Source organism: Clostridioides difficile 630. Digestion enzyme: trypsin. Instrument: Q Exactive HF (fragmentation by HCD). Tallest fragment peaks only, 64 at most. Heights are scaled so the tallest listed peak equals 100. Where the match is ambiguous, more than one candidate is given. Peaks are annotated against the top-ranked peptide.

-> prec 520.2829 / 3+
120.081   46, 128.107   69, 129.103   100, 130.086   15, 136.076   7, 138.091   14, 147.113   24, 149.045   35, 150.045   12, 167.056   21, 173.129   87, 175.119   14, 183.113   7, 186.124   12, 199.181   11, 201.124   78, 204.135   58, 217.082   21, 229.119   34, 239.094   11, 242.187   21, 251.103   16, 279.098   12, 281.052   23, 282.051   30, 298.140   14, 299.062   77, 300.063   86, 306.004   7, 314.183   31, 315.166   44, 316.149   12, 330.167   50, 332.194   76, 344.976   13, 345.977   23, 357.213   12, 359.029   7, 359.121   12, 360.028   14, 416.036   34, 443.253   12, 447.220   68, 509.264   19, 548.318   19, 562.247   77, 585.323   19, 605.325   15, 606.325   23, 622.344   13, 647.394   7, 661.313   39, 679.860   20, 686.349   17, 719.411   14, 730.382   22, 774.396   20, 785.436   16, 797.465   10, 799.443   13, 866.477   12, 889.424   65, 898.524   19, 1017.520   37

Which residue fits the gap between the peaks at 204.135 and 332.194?
The difference is 128.059, which corresponds to glutamine (Q), residue mass 128.059.

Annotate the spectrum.
* 129.10 = y1-H2O+
* 130.09 = y1-NH3+
* 147.11 = y1+
* 173.13 = a2+
* 183.11 = b2-H2O+
* 186.12 = y2-H2O+
* 201.12 = b2+
* 204.14 = y2+
* 217.08 = int TD
* 229.12 = int DL
* 242.19 = int LK
* 298.14 = b3-H2O+
* 314.18 = y3-H2O+
* 315.17 = y3-NH3+
* 316.15 = b3+
* 330.17 = int TDL
* 332.19 = y3+
* 357.21 = int LKD
* 359.12 = int DN(deam)Q
* 447.22 = y4+
* 509.26 = y9++
* 562.25 = y5+
* 605.33 = b11-H2O++
* 622.34 = y11++
* 661.31 = y6+
* 679.86 = y12++
* 730.38 = y13++
* 774.40 = y7+
* 785.44 = b7+
* 889.42 = y8+
* 898.52 = b8+
* 1017.52 = y9+

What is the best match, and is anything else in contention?
* VTDLLKDLVDN(deam)QGK, 98%